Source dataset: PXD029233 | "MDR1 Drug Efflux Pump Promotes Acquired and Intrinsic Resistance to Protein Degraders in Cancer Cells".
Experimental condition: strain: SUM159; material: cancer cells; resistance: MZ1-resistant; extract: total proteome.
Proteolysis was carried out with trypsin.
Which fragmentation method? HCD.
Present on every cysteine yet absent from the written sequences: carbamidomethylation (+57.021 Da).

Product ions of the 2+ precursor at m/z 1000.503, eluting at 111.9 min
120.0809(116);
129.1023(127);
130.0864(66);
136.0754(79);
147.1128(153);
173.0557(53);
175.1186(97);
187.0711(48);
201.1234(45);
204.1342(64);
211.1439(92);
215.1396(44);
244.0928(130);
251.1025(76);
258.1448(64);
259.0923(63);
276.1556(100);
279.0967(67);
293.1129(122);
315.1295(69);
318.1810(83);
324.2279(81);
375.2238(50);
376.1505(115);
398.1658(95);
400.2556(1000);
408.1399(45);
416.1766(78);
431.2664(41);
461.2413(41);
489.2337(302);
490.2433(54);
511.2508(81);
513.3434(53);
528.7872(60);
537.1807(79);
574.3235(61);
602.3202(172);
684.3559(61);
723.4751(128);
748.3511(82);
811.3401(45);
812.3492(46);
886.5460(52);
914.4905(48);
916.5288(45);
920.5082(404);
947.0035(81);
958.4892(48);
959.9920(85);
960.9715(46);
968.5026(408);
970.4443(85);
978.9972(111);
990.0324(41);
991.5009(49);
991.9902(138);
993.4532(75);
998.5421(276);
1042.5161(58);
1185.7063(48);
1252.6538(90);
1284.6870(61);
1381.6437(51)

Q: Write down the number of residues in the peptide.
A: 17 residues.

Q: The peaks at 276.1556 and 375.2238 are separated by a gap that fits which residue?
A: Subtraction gives 99.0682, which matches the residue mass of valine (V) (99.0684).

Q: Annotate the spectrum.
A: 968.5026 p-CH4SO^2+; 147.1128 y1; 991.9902 p-NH3^2+; 244.0928 b2; 129.1023 y1-H2O; 376.1505 internal M(ox)EV; 276.1556 y2; 398.1658 b4-H2O; 1252.6538 b11; 748.3511 y6; 511.2508 b5-H2O; 416.1766 b4; 315.1295 b3; 130.0864 y1-NH3; 258.1448 y2-H2O; 684.3559 y6-CH4SO; 1042.5161 b9; 173.0557 b1; 375.2238 y3; 991.5009 p-H2O^2+; 958.4892 y8

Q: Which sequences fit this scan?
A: (carb)-EAATLEVERPLPM(ox)EVEK
Chance of being right: 90%

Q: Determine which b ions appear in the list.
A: b1, b2, b3, b4, b9 and b11.